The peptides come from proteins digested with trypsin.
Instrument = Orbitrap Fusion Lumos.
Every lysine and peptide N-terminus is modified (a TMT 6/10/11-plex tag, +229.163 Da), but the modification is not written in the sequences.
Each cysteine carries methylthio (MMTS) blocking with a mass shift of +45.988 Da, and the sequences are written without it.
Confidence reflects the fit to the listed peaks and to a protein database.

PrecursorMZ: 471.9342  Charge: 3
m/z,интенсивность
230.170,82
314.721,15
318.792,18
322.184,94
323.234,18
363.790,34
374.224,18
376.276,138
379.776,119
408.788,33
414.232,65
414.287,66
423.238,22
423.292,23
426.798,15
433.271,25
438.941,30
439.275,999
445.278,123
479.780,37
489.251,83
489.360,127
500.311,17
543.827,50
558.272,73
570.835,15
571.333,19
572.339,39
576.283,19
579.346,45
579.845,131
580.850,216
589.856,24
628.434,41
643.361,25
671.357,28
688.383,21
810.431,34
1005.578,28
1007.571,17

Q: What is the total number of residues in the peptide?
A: Peptide length = 8 residues.

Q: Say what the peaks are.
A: 376.276 is y1+ | 489.360 is y2+ | 323.234 is y3++ | 379.776 is y4++ | 374.224 is b2+ | 489.251 is b3+ | 628.434 is y3-NH3+ | 314.721 is y3-NH3++ | 414.287 is y5-H3PO4++ | 500.311 is y7-H3PO4++ | 558.272 is b4-H3PO4+ | 671.357 is b5-H3PO4+ | 414.232 is b6-H3PO4++ | 439.275 is p-H3PO4+++ | 230.170 is cleaved tag

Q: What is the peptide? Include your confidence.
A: SGDS(ph)LRIK
Estimated confidence: 0.99

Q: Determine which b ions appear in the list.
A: b2 and b3.